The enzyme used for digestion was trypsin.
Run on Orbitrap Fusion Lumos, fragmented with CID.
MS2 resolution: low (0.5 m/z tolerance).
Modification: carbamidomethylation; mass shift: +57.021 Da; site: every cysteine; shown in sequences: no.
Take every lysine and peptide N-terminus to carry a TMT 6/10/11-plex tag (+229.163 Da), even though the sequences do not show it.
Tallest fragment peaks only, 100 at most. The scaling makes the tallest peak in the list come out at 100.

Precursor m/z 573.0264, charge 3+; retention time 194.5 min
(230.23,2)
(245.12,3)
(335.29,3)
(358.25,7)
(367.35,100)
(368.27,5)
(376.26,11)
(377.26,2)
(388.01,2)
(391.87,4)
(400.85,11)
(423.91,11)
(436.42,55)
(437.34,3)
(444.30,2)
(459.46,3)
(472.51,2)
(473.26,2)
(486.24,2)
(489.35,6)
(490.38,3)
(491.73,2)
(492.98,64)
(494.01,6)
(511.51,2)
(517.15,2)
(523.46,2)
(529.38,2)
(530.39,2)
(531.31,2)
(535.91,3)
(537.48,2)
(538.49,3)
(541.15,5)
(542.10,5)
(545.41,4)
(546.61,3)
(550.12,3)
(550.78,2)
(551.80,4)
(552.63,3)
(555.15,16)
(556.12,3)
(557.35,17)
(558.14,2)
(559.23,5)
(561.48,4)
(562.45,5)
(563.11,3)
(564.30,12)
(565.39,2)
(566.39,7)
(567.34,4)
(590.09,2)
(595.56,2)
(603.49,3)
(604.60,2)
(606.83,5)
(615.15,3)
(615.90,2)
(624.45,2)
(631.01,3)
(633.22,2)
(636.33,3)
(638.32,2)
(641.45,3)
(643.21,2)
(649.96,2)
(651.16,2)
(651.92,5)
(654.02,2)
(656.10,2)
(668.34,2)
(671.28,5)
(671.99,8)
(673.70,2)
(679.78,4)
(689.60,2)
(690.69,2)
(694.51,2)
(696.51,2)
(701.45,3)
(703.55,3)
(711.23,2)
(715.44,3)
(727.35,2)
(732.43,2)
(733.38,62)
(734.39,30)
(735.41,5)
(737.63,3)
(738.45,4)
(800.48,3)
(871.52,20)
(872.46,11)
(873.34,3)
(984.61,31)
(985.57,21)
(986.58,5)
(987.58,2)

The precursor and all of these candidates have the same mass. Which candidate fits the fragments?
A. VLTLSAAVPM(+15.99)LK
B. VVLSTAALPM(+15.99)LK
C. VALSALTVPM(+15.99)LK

VVLSTAALPM(+15.99)LK, option B. In terms of matched b and y ions, the counts are 11 for A, 14 for B and 11 for C.

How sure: very strong, 99%
Fragment matches:
ion	m/z
y1	376.26
y2	489.35
y3	636.33
y4	733.38
y4++	367.35
y5++	423.91
y8++	545.41
b6	800.48
b6++	400.85
b7	871.52
b7++	436.42
b8	984.61
b8++	492.98
y4-H2O	715.44
y1 13C	377.26
y4 13C	734.39
b7 13C	872.46
b8 13C	985.57